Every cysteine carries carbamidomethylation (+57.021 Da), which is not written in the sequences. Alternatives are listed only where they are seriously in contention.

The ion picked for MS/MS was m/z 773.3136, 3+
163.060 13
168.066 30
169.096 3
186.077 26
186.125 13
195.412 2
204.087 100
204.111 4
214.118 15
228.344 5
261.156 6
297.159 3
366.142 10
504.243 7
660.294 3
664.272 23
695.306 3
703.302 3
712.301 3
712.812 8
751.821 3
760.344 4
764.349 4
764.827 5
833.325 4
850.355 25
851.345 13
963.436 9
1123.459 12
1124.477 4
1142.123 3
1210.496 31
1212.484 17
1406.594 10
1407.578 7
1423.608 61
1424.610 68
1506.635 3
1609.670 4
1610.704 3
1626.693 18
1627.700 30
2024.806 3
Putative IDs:
- N[Glycan:HexNAc2Hex3]VSCLWCNENK at M+2 0.90
PTMs: an N-glycan of composition HexNAc2Hex3 on N1 | Intensity explained: 80% | Organism: Mus musculus | Precursor neutral mass: 2316.919 Da (M+2 peak)
Ion assignments: {"261.156": "y2", "504.243": "y4", "664.272": "y5", "850.355": "y6", "963.436": "y7", "1123.459": "y8", "1210.496": "y9", "214.118": "b2", "760.344": "b6", "833.325": "y6-NH3", "186.125": "a2", "168.066": "HexNAc-2H2O", "186.077": "HexNAc-H2O", "204.087": "HexNAc", "366.142": "HexHexNAc", "712.301": "Y0²⁺", "1423.608": "Y0", "1626.693": "Y1", "1424.610": "Y0 13C", "1627.700": "Y1 13C"}

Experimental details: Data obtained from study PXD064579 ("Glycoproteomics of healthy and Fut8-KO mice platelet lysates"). Organism: Mus musculus. Recorded for this sample: material: platelet lysate; extract: HILIC glycopeptide enrichment of tryptic peptides. Proteolysis was carried out with trypsin. These are HCD spectra acquired on Orbitrap Exploris 480.